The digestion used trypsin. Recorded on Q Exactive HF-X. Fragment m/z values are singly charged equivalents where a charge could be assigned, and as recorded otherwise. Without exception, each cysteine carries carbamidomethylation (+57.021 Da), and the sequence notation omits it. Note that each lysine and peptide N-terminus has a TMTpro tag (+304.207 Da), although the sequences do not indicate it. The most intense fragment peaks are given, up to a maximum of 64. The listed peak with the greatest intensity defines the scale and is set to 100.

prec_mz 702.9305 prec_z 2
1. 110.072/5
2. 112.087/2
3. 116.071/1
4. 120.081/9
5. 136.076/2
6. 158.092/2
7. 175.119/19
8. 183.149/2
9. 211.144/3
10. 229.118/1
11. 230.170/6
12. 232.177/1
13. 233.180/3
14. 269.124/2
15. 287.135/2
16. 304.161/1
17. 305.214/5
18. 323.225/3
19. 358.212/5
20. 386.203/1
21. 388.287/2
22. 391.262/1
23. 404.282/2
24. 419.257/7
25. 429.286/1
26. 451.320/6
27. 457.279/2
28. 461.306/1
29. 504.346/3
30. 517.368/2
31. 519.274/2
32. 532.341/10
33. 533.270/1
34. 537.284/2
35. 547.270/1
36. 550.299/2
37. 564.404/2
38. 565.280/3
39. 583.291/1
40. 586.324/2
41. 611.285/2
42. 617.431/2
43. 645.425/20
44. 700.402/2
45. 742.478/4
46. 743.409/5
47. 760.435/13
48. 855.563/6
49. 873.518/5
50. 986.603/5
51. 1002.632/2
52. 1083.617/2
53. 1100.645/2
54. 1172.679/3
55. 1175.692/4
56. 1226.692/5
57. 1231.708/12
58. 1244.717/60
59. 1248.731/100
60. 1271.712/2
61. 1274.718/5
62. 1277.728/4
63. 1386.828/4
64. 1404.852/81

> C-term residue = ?
Residue: arginine (R).

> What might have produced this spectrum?
* NLLPLFVER (confident, 99%)

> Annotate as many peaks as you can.
R-17 immonium 112.087, F immonium 120.081, y1-17 158.092, y1 175.119, y2-17 287.135, y2 304.161, intact tag 305.214, int. PLF 358.212, y3-17 386.203, a1 391.262, b1 419.257, int. PLFV 457.279, a2 504.346, b2 532.341, y4-17 533.270, y4 550.299, int. PLFVE 586.324, a3 617.431, b3 645.425, b4 742.478, y6-17 743.409, y6 760.435, b5 855.563, y7 873.518, y8 986.603, b6 1002.632, prec 1404.852

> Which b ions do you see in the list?
b1, b2, b3, b4, b5 and b6.